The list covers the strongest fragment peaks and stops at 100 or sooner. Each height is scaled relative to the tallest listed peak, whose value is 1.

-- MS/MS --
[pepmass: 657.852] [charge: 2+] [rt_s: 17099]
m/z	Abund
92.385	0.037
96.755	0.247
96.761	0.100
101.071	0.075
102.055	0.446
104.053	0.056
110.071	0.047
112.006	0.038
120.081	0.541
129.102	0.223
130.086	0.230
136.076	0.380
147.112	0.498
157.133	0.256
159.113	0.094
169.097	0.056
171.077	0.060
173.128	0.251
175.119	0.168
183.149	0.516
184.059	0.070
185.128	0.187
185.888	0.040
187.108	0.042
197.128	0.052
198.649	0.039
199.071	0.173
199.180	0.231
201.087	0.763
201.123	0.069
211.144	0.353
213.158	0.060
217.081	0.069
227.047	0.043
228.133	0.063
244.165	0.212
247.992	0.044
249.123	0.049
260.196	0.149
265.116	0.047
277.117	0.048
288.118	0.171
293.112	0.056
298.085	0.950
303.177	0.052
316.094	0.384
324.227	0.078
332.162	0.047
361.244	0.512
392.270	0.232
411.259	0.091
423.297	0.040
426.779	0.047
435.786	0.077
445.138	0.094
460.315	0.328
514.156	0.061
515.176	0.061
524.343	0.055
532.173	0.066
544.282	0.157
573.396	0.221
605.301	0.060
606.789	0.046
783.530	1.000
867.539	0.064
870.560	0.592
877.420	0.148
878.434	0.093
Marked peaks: 102.055 is imm E; 129.102 is y(1)-H2O; 130.086 is y(1)-NH3; 147.112 is y(1); 173.128 is int(VT-CO); 183.149 is int(PI-CO); 199.071 is int(ES-H2O); 201.087 is int(AE); 201.123 is int(VT); 211.144 is int(PI); 213.158 is int(IV); 217.081 is int(ES); 227.047 is b(2)-H2O; 260.196 is y(2); 288.118 is int(AES); 298.085 is b(3)-H2O; 316.094 is b(3); 324.227 is int(PII); 361.244 is y(3); 392.270 is y(7)²⁺; 411.259 is int(SPII); 423.297 is int(PIIV); 426.779 is y(8)-H2O²⁺; 435.786 is y(8)²⁺; 445.138 is b(4); 460.315 is y(4); 514.156 is b(5)-H2O; 524.343 is int(PIIVT); 532.173 is b(5); 573.396 is y(5); 783.530 is y(7); 870.560 is y(8)
Proposed sequence: C[+39.9949]TAESPIIVTIK - 0.75

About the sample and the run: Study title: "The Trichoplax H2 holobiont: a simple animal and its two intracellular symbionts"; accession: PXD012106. The sample was prepared from Trichoplax sp. H2. The sample: material: whole animals. Enzyme used for proteolysis: trypsin. Run on Q Exactive, fragmented with HCD.